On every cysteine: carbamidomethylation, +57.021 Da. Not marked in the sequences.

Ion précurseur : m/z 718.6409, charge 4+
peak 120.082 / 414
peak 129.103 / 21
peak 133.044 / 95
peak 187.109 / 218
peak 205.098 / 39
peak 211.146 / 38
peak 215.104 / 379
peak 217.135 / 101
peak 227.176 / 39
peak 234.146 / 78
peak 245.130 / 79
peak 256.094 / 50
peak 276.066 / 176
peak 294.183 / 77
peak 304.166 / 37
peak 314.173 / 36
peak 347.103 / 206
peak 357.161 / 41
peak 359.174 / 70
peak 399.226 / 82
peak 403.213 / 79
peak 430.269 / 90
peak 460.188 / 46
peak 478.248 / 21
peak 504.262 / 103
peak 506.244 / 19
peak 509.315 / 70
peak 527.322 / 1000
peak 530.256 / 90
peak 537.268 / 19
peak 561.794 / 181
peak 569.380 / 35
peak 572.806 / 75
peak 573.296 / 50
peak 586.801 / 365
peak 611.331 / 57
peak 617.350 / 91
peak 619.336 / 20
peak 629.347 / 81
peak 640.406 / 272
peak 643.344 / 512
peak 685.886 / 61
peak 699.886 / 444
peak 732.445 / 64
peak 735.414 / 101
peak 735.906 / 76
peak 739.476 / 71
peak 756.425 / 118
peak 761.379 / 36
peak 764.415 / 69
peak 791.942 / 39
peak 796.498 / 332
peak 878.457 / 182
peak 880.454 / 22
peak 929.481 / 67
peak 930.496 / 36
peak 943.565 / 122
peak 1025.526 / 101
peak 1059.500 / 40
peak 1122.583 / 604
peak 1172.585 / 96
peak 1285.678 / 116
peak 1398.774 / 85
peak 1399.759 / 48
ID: IPCVGPHPTNVILLACDAFGVLPPVSK
Reliability: almost certain
Modifications: only the fixed ones; Formula: C131H211N33O35S2; Calculated monoisotopic mass: 2870.5187 Da; Mass error: +5.5 ppm; Explained intensity: 63%; Observed mass: 2870.534 Da
Matched peaks: 120.082 [Imm-F]; 129.103 [y1-H2O]; 133.044 [Imm-C(cam)]; 187.109 [VS internal]; 205.098 [FG internal]; 211.146 [b2]; 227.176 [IL internal]; 234.146 [y2]; 276.066 [CD internal]; 294.183 [PPV internal]; 304.166 [FGV internal]; 347.103 [ACD internal]; 357.161 [PCV internal]; 430.269 [y4]; 460.188 [LACD internal]; 509.315 [y5-H2O]; 527.322 [y5]; 537.268 [b10 2+]; 586.801 [b11 2+]; 640.406 [y6]; 643.344 [b12 2+]; 699.886 [b13 2+]; 739.476 [y7]; 756.425 [b14 2+]; 761.379 [b7]; 791.942 [b15 2+]; 796.498 [y8]; 929.481 [b17 2+]; 943.565 [y9]; 1172.585 [b11]; 1285.678 [b12]; 1398.774 [b13]

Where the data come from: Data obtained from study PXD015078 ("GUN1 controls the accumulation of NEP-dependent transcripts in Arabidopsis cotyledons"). The material is from Arabidopsis thaliana. Sample conditions: strain: Col-0; genotype: wild type; material: seedlings (cotyledons); treatment: lincomycin; time: 6 days after sowing; extract: soluble protein fraction. Digested with trypsin. Instrument: Q Exactive.